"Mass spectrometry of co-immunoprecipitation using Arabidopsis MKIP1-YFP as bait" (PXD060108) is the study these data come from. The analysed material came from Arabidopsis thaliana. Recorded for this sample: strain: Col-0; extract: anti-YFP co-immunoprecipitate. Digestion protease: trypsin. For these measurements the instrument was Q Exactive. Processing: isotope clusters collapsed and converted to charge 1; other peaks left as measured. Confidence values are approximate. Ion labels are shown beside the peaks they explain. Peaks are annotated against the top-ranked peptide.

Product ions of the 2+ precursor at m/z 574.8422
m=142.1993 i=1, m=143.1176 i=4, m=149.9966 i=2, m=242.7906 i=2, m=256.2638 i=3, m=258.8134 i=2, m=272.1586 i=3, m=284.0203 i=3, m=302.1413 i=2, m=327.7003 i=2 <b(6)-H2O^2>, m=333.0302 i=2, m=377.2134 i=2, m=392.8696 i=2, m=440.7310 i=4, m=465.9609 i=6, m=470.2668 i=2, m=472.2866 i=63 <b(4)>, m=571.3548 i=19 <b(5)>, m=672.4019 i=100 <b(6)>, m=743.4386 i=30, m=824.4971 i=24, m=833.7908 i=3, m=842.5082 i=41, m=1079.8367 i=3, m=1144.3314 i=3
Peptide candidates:
1. RTITVTKAMK - long shot, 30%
2. other - likely, 70%
Precursor neutral mass: 1147.670 Da